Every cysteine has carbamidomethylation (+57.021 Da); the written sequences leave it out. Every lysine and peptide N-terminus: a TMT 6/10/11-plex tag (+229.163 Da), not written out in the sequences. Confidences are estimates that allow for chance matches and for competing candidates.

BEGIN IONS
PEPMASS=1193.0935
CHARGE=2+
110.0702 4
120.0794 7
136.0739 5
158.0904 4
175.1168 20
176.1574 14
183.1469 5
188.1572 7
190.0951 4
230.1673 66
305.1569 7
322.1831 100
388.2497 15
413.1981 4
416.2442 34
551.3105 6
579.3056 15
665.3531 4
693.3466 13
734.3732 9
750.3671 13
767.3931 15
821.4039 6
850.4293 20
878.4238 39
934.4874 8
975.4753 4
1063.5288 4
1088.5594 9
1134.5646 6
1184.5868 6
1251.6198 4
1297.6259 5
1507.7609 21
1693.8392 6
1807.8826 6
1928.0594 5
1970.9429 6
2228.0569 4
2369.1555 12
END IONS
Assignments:
- y1 +R, 175.12
- y2 +F, 322.18
- y6, 734.37
- y7 +S, 821.40
- y8 +L, 934.49
- y9 +E, 1063.53
- y10 +A, 1134.56
- y11 +Y, 1297.63
- y13 +PI, 1507.76
- b1 +W, 416.24
- b2 +Y, 579.31
- b3 +N, 693.35
- b4 +G, 750.37
- b5 +Q, 878.42
- b6 +P, 975.48
- b7 +I, 1088.56
- b8 +Y, 1251.62
- y1-17, 158.09
- y2-17, 305.16
- a1, 388.25
- a2, 551.31
- a3, 665.35
- a5, 850.43
- p-17^2, 1184.59
- PVTD internal, 413.20
- imm. F, 120.08
- imm. Y, 136.07
- intact tag, 230.17
Rank 1: WYNGQPIYAELSPVTDFR
ID confidence: good
Mods: only the fixed ones | Molecular formula: C109[13C]4H162N25[15N]O31 | Cleavages seen: 14 of 17 | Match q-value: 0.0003 | Protein's organism: Nematostella vectensis | Observed mass: 2384.172 Da | Order taken from the database: P13-D16

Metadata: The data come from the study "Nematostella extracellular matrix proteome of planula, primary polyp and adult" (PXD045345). The material is from Nematostella vectensis. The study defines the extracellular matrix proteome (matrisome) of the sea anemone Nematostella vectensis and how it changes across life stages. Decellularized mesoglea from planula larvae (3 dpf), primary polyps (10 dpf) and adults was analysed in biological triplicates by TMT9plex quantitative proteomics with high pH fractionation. The digest was prepared with trypsin. Instrument: Q Exactive.